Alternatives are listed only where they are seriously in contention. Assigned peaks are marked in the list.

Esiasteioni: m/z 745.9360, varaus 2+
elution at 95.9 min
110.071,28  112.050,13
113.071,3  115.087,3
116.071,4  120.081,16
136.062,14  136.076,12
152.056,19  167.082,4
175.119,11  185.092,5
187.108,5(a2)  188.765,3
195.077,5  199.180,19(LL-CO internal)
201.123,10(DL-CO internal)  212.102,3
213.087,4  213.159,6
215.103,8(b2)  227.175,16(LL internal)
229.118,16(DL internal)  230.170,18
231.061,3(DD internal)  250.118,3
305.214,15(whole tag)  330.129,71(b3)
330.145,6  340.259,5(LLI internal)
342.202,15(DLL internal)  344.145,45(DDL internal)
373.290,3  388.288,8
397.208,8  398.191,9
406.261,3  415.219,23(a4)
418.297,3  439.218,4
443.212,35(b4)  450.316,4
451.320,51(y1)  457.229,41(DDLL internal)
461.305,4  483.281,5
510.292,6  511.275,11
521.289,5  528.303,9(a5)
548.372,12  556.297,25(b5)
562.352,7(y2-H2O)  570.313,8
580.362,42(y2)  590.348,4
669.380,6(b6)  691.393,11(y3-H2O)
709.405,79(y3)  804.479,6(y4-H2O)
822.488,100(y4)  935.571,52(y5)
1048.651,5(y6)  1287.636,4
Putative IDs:
* VDDLLIIEEK[+304.2071] (0.99)
Mods: a TMTpro tag on K10
Intensity explained: 72%
Bonds covered: 8 of 9
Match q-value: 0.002
Stretches of unproven order: V1-D2

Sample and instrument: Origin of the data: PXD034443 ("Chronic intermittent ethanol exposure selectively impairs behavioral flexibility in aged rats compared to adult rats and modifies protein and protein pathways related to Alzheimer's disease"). Species: Rattus norvegicus. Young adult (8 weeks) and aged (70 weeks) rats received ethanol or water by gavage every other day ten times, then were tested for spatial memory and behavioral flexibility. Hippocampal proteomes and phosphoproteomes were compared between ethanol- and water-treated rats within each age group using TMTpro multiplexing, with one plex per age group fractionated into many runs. Hippocampus homogenized in 8 M urea/HEPES by sonication, reduced with TCEP, alkylated with iodoacetamide, trypsin digested; TMTpro labelled, fractionated, phosphopeptides enriched for phospho runs; analysed on Q Exactive HF. Digest: trypsin. What were the spectra measured on? Q Exactive HF.